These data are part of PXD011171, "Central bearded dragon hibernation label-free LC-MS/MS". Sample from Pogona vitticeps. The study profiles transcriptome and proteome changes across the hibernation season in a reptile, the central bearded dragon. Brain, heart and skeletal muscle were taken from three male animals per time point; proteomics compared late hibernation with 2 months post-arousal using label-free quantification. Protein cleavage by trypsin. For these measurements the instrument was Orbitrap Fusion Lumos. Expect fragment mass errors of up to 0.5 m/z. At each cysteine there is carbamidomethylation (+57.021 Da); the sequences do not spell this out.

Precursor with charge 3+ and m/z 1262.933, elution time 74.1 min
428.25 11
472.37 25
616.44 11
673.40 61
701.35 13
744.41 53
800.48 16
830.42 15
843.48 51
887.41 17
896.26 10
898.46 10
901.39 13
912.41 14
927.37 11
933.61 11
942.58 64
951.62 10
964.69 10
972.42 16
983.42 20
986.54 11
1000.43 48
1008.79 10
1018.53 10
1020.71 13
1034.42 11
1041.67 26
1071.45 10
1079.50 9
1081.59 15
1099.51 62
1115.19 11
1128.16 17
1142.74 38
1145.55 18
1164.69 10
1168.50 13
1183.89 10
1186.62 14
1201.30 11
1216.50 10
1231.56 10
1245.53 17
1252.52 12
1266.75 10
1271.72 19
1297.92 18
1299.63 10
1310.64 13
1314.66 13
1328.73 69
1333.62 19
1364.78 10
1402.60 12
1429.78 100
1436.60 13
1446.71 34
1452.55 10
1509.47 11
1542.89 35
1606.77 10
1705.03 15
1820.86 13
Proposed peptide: IGEPSDCAGIVSFLCSSDADYITGETVVVAGGSPSRL (confidence 99%)
Modifications: only the fixed ones | Elemental formula: C161H256N42O59S2 | Calculated monoisotopic mass: 3785.7764 Da | Explained intensity: 64% | Cleavages seen: 21 of 36 | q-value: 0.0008 | Stretches of unproven order: I1-A8, S16-A19, D20-Y21, G32-S33, P34-L37
Peak identities:
472.37,y4+
616.44,y6+ +GS
673.40,y7+ +G
744.41,y8+ +A
843.48,y9+ +V
942.58,y10+ +V
1041.67,y11+ +V
1142.74,y12+ +T
1271.72,y13+ +E
1328.73,y14+ +G
1429.78,y15+ +T
1542.89,y16+ +I
1820.86,y18+ +DY
830.42,b8+
887.41,b9+ +G
1000.43,b10+ +I
1099.51,b11+ +V
1186.62,b12+ +S
1333.62,b13+ +F
1446.71,b14+ +L
1606.77,b15+ +C
1310.64,y14-H2O+
1081.59,b11-H2O+
1168.50,b12-H2O+
1364.78,b26-H2O++